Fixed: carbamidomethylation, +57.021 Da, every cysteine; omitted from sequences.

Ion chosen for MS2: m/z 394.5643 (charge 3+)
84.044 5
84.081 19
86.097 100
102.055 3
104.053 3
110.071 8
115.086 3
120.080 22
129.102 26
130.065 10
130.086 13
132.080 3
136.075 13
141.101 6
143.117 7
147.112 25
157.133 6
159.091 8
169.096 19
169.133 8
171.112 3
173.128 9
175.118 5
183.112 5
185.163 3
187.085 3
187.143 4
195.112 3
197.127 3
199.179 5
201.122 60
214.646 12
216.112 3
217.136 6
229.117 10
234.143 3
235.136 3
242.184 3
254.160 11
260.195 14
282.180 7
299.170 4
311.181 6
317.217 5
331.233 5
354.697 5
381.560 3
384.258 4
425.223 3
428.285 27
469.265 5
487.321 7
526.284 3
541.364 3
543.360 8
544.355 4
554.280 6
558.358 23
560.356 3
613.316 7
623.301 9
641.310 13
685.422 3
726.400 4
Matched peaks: K-NH3 immonium = 84.081, L/I immonium = 86.097, y1-H2O+ = 129.102, y1-NH3+ = 130.086, y1+ = 147.112, W immonium = 159.091, y4++ = 214.646, y2-H2O+ = 242.184, b2+ = 254.160, y2+ = 260.195, int LPA = 282.180, b3+ = 311.181, y3+ = 331.233, y4+ = 428.285, a5+ = 526.284, y5+ = 541.364, b5+ = 554.280, a6+ = 613.316, b6-H2O+ = 623.301, b6+ = 641.310, y7+ = 685.422
Candidates, best first:
1. RPGWGSLPAIK | 99%
Mods: none
Chemical formula: C55H88N16O13
Theoretical neutral mass: 1180.6717 Da
Share of listed intensity explained: 50%
Backbone bonds with an ion: 9 of 10
Residues the ladder does not order: R1-P2

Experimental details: Digestion: trypsin. How were the spectra acquired? On Q Exactive Plus, using HCD.